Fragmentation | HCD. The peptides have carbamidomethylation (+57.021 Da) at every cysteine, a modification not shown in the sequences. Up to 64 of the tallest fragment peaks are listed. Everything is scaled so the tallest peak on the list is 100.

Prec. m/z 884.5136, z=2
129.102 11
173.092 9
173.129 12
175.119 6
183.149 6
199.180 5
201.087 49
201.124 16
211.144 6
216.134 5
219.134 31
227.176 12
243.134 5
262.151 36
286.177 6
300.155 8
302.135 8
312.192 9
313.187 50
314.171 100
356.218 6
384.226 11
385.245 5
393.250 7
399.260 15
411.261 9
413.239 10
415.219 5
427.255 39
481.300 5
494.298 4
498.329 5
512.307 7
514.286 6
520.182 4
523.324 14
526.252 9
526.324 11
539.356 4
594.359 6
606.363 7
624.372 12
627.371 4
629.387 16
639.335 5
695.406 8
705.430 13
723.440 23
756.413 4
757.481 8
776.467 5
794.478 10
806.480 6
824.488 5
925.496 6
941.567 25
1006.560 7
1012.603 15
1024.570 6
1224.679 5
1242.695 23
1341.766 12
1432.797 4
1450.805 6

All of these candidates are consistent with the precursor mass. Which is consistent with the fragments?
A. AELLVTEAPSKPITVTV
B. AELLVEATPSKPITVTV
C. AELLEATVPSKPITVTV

A - AELLVTEAPSKPITVTV.

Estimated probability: 0.99
Identified fragments: 219.134 is y2 | 629.387 is y6 | 757.481 is y7 | 941.567 is y9 | 1012.603 is y10 | 1242.695 is y12 | 1341.766 is y13 | 201.087 is b2 | 314.171 is b3 | 427.255 is b4 | 526.324 is b5 | 627.371 is b6 | 756.413 is b7 | 1450.805 is b14 | 201.124 is y2-H2O | 1224.679 is y12-H2O | 1432.797 is b14-H2O | 173.092 is a2 | 286.177 is a3 | 399.260 is a4 | 498.329 is a5 | 183.149 is PI-CO internal | 199.180 is LL-CO internal | 211.144 is PI internal | 216.134 is SK internal | 227.176 is LL internal | 243.134 is EL internal | 302.135 is TEA internal | 312.192 is PIT internal | 313.187 is PSK internal | 356.218 is ELL internal | 384.226 is APSK internal | 411.261 is PITV internal | 512.307 is PITVT internal | 523.324 is PSKPI internal | 624.372 is PSKPIT internal